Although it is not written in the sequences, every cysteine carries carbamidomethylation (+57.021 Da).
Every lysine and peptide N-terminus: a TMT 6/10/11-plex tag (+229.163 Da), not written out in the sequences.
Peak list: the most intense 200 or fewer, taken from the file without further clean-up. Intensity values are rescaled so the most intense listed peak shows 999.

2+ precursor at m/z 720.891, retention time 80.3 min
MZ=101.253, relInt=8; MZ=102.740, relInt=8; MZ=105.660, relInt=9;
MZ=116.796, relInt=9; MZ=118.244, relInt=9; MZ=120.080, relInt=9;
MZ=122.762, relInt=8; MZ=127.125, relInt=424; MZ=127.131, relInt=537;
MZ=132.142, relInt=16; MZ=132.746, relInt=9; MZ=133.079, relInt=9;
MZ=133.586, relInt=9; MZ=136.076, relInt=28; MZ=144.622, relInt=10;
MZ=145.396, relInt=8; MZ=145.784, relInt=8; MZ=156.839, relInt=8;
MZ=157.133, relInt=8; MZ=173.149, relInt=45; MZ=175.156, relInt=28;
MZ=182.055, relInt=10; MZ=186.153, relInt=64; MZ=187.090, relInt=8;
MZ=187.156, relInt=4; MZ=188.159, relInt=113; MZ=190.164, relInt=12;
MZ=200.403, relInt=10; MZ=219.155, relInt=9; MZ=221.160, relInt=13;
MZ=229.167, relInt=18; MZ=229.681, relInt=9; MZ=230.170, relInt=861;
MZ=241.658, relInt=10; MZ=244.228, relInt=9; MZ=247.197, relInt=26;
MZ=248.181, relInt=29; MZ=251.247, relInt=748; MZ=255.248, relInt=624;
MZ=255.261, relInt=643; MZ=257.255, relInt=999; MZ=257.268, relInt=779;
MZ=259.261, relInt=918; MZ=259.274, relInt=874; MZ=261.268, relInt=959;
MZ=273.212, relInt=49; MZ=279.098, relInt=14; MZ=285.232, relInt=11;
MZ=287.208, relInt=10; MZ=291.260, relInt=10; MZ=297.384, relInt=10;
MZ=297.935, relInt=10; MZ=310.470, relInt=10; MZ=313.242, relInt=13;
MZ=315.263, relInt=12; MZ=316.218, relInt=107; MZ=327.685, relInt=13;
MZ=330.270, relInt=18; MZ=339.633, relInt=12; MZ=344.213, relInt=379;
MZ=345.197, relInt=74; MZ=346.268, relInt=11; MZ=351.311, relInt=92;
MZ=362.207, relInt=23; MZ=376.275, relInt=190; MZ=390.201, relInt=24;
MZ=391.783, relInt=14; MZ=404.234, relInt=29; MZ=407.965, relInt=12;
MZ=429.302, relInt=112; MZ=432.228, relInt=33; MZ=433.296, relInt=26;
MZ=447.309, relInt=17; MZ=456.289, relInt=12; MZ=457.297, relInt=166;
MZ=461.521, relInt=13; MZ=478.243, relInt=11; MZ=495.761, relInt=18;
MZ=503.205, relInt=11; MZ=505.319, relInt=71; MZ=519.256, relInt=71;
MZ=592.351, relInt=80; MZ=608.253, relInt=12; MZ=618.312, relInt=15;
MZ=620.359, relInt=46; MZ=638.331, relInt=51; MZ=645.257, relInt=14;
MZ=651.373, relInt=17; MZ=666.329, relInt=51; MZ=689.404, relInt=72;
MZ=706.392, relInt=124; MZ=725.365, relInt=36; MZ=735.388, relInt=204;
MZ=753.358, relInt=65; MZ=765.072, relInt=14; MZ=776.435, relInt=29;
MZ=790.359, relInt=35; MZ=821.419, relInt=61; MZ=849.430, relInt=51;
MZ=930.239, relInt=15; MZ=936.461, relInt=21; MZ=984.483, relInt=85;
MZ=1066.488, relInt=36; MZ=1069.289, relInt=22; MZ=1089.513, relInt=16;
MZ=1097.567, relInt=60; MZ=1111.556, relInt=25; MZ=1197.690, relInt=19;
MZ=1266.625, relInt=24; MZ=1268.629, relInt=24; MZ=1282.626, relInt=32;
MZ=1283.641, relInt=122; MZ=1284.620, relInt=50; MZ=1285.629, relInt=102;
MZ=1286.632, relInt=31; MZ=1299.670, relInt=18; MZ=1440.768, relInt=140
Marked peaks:
376.275	y1 +K
505.319	y2 +E
592.351	y3 +S
706.392	y4 +N
821.419	y5 +D
984.483	y6 +Y
1097.567	y7 +L
344.213	b1 +N
457.297	b2 +L
620.359	b3 +Y
735.388	b4 +D
849.430	b5 +N
936.461	b6 +S
316.218	a1
429.302	a2
1440.768	precursor
136.076	imm(Y)
230.170	cleaved tag
127.125	reporter
127.131	reporter
Suggested sequence: NLYDNSEK
Match probability: 99%
Monoisotopic mass: 1439.7662 Da
Cleavages seen: 7 of 7
Protein match: Metalloendopeptidase (MGAL_10B042933, A0A8B6GRQ7)
Protein's organism: Mytilus galloprovincialis
Neutral mass: 1439.767 Da
Likely also present: DSSFSPSEK (2+, m/z 721.38): b2 432.228, b4 666.329, y4 689.404, b5 753.358, y5 776.435, b8 1066.488

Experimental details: The biological material was derived from Mytilus galloprovincialis. Conditions of this sample: material: oocytes; multiplexed conditions: seawater control, DMSO 1.5 M, ethylene glycol 1.5 M, each cryoprotectant with flash freezing or monitored slow freezing; fraction: 3. Digestion of the proteins employed trypsin. Note that the instrument was LTQ Orbitrap Elite.